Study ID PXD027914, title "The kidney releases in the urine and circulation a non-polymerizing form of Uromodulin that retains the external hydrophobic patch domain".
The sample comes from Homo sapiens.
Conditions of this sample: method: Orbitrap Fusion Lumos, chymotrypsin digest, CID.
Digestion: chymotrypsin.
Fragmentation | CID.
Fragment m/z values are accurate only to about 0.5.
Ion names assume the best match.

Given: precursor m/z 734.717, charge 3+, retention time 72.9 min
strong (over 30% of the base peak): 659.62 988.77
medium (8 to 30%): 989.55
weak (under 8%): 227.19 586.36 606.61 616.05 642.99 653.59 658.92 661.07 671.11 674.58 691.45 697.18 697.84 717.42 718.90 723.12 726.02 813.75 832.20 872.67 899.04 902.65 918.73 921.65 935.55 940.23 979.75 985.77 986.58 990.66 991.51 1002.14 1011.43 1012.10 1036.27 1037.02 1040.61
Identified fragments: 988.77 = y18^2, 659.62 = y18^3, 985.77 = b18^2, 979.75 = y18-H2O^2
ID: ILPSEGKMQQVEN[Deamidated]GLSEKTL, probability 0.85; or none of these, probability 0.15
PTMs: deamidation on N13 | Monoisotopic mass: 2201.1249 Da | Share of listed intensity explained: 69% | Cleavages seen: 2 of 19